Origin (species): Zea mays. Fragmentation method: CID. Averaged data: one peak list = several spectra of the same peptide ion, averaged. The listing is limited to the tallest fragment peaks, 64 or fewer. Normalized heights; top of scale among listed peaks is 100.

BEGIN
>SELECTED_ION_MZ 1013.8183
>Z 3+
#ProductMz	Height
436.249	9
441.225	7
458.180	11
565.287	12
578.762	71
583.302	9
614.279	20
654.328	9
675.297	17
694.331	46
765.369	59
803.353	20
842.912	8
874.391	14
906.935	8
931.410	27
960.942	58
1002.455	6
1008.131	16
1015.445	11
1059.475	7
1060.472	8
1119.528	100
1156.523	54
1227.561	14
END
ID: [Acetyl]-AVVEAAAADHAAPPLQEEAPGAGAGAGADAGER
Reliability: good, 90%
Other contenders: none close
Theoretical neutral mass: 3038.4330 Da
Identified fragments: 436.249: int. PPLQ, 441.225: b4, 458.180: int. QEEA, 565.287: b6-H2O, 578.762: y14²⁺, 583.302: b6, 614.279: y15²⁺, 654.328: b7, 675.297: y7, 694.331: int. PPLQEE, 803.353: y9, 874.391: y10, 906.935: b18²⁺, 931.410: y11, 960.942: y21²⁺, 1002.455: y12, 1008.131: precursor-NH3³⁺, 1059.475: y13, 1060.472: y13 iso1, 1119.528: b12, 1156.523: y14, 1227.561: y15